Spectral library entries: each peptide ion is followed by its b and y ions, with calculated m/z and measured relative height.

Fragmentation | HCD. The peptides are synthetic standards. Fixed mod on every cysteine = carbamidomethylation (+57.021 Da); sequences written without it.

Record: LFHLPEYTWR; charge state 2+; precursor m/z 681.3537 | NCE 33
1101.5476; 7% <y8>
964.4887; 23% <y7>
900.4614; 1% <b7>
851.4046; 100% <y6>
754.3519; 1% <y5>
625.3093; 7% <y4>
551.2775; 3% <y8^2>
511.3027; 5% <b4>
462.2459; 1% <y3>
426.2060; 4% <y6^2>
398.2187; 52% <b3>
361.1983; 1% <y2>
261.1598; 2% <b2>
175.1190; 9% <y1>

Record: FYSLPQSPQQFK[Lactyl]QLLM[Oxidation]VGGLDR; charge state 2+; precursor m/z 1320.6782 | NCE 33
1817.9579; 31% <y15>
1464.7880; 36% <y12>
1117.6034; 31% <y10>
1065.5542; 21% <y18^2>
909.4825; 20% <y15^2>
876.4608; 33% <y8>
763.3767; 39% <y7>
616.3413; 52% <y6>
517.2729; 93% <y5>
460.2514; 25% <y4>
398.1711; 83% <b3>
311.1390; 100% <b2>
290.1459; 19% <y2>
175.1190; 80% <y1>

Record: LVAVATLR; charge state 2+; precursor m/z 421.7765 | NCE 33
729.4617; 25% <y7>
630.3933; 53% <y6>
559.3562; 24% <y5>
460.2878; 14% <y4>
389.2507; 9% <y3>
288.2030; 15% <y2>
284.1969; 12% <b3>
213.1598; 16% <b2>
175.1190; 100% <y1>

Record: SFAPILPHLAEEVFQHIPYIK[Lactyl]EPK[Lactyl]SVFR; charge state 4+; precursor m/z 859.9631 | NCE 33
1508.7946; 79% <b25^2>
1507.8156; 100% <y11>
1410.7627; 9% <y10>
1404.7522; 7% <b13>
1404.7396; 7% <y22^2>
1247.6995; 9% <y9>
1134.6154; 20% <y8>
965.5147; 8% <b17^2>
934.4993; 31% <y7>
805.4567; 85% <y6>
754.4114; 8% <y11^2>
754.4037; 8% <y17^3>
508.2878; 14% <y4>
403.2320; 36% <y6^2>
322.1874; 7% <y2>
306.1448; 15% <b3>
235.1077; 82% <b2>
175.1190; 37% <y1>

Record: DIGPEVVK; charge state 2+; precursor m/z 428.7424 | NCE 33
628.3665; 100% <y6>
571.3450; 13% <y5>
474.2922; 5% <y4>
383.1925; 40% <b4>
371.2289; 1% <y7^2>
345.2496; 14% <y3>
314.6869; 1% <y6^2>
286.1761; 6% <y5^2>
286.1397; 1% <b3>
246.1812; 19% <y2>
229.1183; 22% <b2>
147.1128; 14% <y1>

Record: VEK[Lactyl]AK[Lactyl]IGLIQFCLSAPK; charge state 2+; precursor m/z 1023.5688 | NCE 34
1233.6660; 12% <y11>
983.5771; 6% <b8>
813.4716; 7% <b6>
700.3876; 24% <b5>
515.3188; 13% <y5>
500.2715; 40% <b4>
429.2344; 100% <b3>
402.2347; 22% <y4>
315.2027; 17% <y3>
244.1656; 63% <y2>
229.1183; 21% <b2>
147.1128; 27% <y1>

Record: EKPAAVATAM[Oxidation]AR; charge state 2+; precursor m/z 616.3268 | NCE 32
1057.5347; 3% <b11>
974.5088; 100% <y10>
877.4560; 28% <y9>
806.4189; 57% <y8>
768.4250; 4% <b8>
735.3818; 34% <y7>
667.3774; 4% <b7>
636.3134; 81% <y6>
596.3402; 4% <b6>
565.2762; 23% <y5>
551.8055; 6% <y11^2>
487.7580; 64% <y10^2>
464.2286; 12% <y4>
426.2347; 14% <b4>
403.7131; 3% <y8^2>
393.1915; 3% <y3>
258.1448; 15% <b2>
175.1190; 21% <y1>

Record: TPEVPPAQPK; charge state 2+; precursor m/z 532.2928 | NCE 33
962.5306; 2% <y9>
865.4778; 7% <y8>
736.4352; 11% <y7>
637.3668; 100% <y6>
540.3140; 10% <y5>
524.2715; 4% <b5>
481.7689; 6% <y9^2>
443.2613; 1% <y4>
427.2187; 8% <b4>
372.2242; 2% <y3>
328.1503; 36% <b3>
319.1870; 8% <y6^2>
244.1656; 10% <y2>
199.1077; 20% <b2>
147.1128; 17% <y1>

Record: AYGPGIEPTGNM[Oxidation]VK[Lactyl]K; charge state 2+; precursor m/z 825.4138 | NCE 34
1261.6456; 9% <y11>
1091.5402; 33% <y9>
962.4976; 100% <y8>
865.4448; 9% <y7>
785.3828; 10% <b8>
679.8528; 9% <y12^2>
593.3327; 7% <y4>
559.2875; 6% <b6>
446.2973; 7% <y3>
389.1819; 12% <b4>
347.2289; 25% <y2>
292.1292; 26% <b3>
235.1077; 9% <b2>
147.1128; 17% <y1>